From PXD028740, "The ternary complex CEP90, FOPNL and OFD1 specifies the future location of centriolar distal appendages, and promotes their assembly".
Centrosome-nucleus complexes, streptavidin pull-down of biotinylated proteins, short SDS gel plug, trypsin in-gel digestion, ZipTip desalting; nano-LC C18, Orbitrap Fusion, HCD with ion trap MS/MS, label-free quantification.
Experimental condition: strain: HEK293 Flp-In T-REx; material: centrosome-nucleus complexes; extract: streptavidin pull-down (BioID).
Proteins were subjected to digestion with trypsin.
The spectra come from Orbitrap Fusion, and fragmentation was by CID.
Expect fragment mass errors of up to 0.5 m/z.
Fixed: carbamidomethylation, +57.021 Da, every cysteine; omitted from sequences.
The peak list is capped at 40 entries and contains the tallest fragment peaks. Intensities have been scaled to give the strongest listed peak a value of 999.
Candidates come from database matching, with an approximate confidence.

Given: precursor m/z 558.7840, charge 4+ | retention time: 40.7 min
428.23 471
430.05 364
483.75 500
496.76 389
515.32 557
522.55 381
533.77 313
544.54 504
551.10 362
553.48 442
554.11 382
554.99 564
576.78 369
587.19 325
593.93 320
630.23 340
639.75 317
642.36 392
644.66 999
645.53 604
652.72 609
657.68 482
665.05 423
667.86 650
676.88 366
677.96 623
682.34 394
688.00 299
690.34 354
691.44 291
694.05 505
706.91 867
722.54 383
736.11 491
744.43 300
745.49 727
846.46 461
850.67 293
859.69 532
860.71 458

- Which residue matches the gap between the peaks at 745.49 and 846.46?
  The match is threonine (T): gap 100.97, residue mass 101.05.

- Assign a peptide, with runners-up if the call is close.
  {"SLVHEVGKPPQDVTDDSPPSK": "secure"}

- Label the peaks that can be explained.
    428.23 y4
  515.32 y5
  587.19 b11^2
  630.23 y6
  644.66 b12^2
  694.05 b13^2
  722.54 b7
  744.43 b14^2
  745.49 y7
  846.46 y8
  850.67 b8 or b16-18^2
  859.69 b16^2

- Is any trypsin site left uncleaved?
  Zero missed sites.

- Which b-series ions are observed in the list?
  b7, b11, b12, b13, b14 and b16.

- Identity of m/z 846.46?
  The ion y8 gives the peak at m/z 846.46; it corresponds to the last 8 residues (TDDSPPSK), charge 1+.

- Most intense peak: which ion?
  m/z 644.66 is labelled b12^2, which refers to the first 12 residues (SLVHEVGKPPQD), charge 2+.